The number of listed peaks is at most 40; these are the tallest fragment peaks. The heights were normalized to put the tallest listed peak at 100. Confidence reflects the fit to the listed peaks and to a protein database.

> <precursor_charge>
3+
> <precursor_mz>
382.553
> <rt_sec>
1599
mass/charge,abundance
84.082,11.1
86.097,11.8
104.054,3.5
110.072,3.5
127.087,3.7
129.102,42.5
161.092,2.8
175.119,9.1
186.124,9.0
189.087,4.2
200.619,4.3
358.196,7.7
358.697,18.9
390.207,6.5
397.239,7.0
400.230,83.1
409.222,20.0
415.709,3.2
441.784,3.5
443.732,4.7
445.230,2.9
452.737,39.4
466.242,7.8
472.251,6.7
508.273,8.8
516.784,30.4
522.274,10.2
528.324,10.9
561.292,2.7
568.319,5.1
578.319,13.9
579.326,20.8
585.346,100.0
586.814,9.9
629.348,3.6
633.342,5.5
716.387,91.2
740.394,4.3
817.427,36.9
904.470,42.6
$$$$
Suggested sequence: IKSTMGKPQR
Chance of being right: 0.99
Mods: none
Calculated mass: 1144.6387 Da
Matched intensity: 77%
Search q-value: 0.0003
Precursor neutral mass: 1144.637 Da
Peptide ends: one end was not made by the enzyme
Residues the ladder does not order: P8-Q9
Peak identities: 84.08 (imm. K-NH3) | 86.10 (imm. L/I) | 104.05 (imm. M) | 161.09 (ST-CO internal) | 175.12 (y1) | 186.12 (GK internal) | 189.09 (ST internal) | 200.62 (y3(2+)) | 358.70 (y6(2+)) | 400.23 (y3) | 409.22 (y7(2+)) | 443.73 (y8-H2O(2+)) | 452.74 (y8(2+)) | 508.27 (y9-NH3(2+)) | 516.78 (y9(2+)) | 528.32 (y4) | 568.32 (y5-NH3) | 585.35 (y5) | 716.39 (y6) | 817.43 (y7) | 904.47 (y8)

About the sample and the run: Biological source: Mus musculus. Protein cleavage by trypsin. The mass spectrometer used for acquisition was Q Exactive.